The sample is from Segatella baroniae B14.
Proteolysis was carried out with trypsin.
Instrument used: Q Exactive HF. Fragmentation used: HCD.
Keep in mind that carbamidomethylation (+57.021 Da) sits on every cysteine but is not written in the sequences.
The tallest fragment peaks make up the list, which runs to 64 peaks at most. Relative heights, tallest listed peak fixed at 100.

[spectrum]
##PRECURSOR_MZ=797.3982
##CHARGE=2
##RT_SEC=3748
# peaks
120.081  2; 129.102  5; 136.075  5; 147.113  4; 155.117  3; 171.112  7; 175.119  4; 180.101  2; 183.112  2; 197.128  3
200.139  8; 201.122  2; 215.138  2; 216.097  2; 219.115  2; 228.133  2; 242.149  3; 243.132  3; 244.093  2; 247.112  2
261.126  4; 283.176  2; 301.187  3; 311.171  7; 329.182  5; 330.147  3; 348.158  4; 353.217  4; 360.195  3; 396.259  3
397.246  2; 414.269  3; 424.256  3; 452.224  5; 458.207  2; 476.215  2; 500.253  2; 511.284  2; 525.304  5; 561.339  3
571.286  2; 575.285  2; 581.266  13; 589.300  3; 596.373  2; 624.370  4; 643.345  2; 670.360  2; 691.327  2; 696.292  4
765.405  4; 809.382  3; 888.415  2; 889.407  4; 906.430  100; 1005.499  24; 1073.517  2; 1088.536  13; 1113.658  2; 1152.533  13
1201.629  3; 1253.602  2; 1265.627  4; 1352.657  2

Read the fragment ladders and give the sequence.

The precursor is at m/z 797.3982, its charge is 2+, and its neutral mass is 1592.782 Da.

The y series goes from the C-terminus, and its starting value is water plus a proton (19.018):
y1 175.119: +156.101 = R
y3 452.224: +277.105 = maybe N + Y; order not shown
y4 581.266: +129.042 = E
y5 696.292: +115.026 = D
y6 809.382: +113.090 = L/I
y7 906.430: +97.048 = P
y8 1005.499: +99.069 = V
y9 1152.533: +147.034 = M(+15.99)
y10 1265.627: +113.094 = L/I
y11 1352.657: +87.030 = S
From: last y ion; to: whole peptide (MH+); difference: 241.13 = maybe L/I + Q; order not shown

Here is the b series, read from the N-terminus and starting from a proton (1.007):
b2 171.112: +170.105 = maybe A + V, or G + L/I; order not shown
b3 242.149: +71.037 = A
b4 329.182: +87.033 = S
b6 589.300: +260.118 = maybe L/I + M(+15.99), or P + Y; order not shown

What the steps support is <170.105>ASLM[+15.9949]VPLDE<277.105>R; they leave the rest open. I and L are not distinguished.

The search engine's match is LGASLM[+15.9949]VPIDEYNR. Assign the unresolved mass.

- LG: calculated 170.106, observed 170.105
- YN: calculated 277.106, observed 277.105
The peptide's calculated mass is 1592.787 Da.

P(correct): 99%
Ion assignments: 175.119 = y1 | 452.224 = y3 | 581.266 = y4 | 696.292 = y5 | 809.382 = y6 | 906.430 = y7 | 1005.499 = y8 | 1152.533 = y9 | 1265.627 = y10 | 1352.657 = y11 | 171.112 = b2 | 242.149 = b3 | 329.182 = b4 | 589.300 = b6 | 888.415 = y7-H2O | 889.407 = y7-NH3 | 1088.536 = y9-CH4SO | 311.171 = b4-H2O | 424.256 = b5-H2O | 525.304 = b6-CH4SO | 571.286 = b6-H2O | 624.370 = b7-CH4SO | 670.360 = b7-H2O | 301.187 = a4 | 765.405 = precursor-CH4SO^2+ | 183.112 = int. SL-H2O | 197.128 = int. VP | 201.122 = int. SL | 216.097 = int. GAS | 219.115 = int. M[+15.9949]V-CO | 247.112 = int. M[+15.9949]V | 261.126 = int. LM[+15.9949] | 330.147 = int. SLM[+15.9949]-H2O | 348.158 = int. SLM[+15.9949] | 360.195 = int. LM[+15.9949]V | 136.075 = imm. Y